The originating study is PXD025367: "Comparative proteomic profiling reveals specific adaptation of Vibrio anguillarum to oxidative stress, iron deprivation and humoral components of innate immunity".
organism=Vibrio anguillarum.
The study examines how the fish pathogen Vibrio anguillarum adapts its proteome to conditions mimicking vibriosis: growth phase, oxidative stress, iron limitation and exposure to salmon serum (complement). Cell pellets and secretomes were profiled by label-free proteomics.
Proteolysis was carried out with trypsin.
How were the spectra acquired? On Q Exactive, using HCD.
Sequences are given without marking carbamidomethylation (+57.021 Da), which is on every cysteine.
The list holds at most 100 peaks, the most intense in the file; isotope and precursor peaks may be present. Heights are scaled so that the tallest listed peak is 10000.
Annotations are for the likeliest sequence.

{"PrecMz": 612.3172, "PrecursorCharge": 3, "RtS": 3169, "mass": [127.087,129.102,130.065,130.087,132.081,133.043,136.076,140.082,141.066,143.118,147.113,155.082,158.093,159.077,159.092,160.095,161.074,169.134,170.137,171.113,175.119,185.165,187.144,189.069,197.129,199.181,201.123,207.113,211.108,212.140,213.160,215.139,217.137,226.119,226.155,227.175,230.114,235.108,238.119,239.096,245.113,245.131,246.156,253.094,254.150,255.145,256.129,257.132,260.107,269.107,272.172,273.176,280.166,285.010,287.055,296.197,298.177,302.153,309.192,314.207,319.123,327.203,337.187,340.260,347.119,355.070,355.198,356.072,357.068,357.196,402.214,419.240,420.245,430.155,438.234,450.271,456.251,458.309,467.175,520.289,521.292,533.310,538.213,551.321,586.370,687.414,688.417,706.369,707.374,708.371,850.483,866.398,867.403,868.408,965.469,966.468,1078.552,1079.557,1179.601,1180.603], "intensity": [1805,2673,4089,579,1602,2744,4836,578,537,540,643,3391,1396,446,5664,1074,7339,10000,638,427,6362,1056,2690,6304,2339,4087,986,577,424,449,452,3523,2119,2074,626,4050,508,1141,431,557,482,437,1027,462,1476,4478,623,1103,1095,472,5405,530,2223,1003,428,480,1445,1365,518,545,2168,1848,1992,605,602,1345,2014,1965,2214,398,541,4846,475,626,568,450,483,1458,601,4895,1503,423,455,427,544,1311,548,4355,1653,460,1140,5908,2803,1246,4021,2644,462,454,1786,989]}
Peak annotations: y1+ (175.119), y2+ (272.172), y3+ (419.240), y4+ (520.289), y5+ (706.369), y6+ (866.398), y7+ (965.469), y8+ (1078.552), y9+ (1179.601), b2+ (189.069), b3+ (302.153), y1-NH3+ (158.093), y2-NH3+ (255.145), y3-NH3+ (402.214), a2+ (161.074), internal TGP-H2O (238.119), internal GPV (254.150), internal TGP (256.129), internal PVT-H2O (280.166), internal VTI-H2O (296.197), internal PVT (298.177), internal VTI (314.207), internal TGPV (355.198), immonium C(cam) (133.043), immonium W (159.092), immonium W isotope (160.095), y2+ isotope (273.176), y3+ isotope (420.245), y4+ isotope (521.292), y5+ isotope (707.374), y5+ 2nd isotope (708.371), y6+ isotope (867.403), y6+ 2nd isotope (868.408), y7+ isotope (966.468), y8+ isotope (1079.557), y9+ isotope (1180.603)
What it could be:
  GMLTGPVTIVCWTFPR (99%)
PTMs: only the fixed ones
Formula: C84H131N21O21S2
Monoisotopic mass: 1833.9270 Da
Bonds covered: 11 of 15
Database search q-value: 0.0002
Precursor neutral mass: 1833.930 Da
Order taken from the database: G1-M2, T4-V7